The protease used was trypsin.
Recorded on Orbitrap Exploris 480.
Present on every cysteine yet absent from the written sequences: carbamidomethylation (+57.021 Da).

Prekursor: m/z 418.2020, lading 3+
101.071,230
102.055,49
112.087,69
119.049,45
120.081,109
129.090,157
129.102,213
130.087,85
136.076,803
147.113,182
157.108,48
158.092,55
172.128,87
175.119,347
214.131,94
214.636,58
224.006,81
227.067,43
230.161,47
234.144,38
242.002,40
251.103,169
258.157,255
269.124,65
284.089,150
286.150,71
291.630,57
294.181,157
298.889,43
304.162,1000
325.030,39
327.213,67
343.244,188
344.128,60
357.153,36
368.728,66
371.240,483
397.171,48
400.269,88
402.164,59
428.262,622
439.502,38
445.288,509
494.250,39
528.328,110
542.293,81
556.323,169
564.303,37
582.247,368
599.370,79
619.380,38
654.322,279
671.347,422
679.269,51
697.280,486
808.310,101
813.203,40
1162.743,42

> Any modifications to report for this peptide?
Nope.

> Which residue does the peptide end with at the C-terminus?
Arginine [R].

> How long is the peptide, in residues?
Number of residues: 10.

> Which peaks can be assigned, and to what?
- 101.071: imm. Q
- 102.055: imm. E
- 112.087: imm. R-NH3
- 136.076: imm. Y
- 157.108: y1-H2O
- 158.092: y1-NH3
- 175.119: y1
- 214.636: b4(2+)
- 230.161: a2
- 258.157: b2
- 286.150: y2-H2O
- 291.630: y4(2+)
- 304.162: y2
- 343.244: a3
- 371.240: b3
- 400.269: a4
- 402.164: y3-NH3
- 428.262: b4
- 528.328: a5
- 556.323: b5
- 582.247: y4
- 654.322: b6-NH3
- 671.347: b6
- 679.269: y5-H2O
- 697.280: y5
- 808.310: y6-NH3

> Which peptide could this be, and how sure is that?
RTLGQDYDER, confident, 99%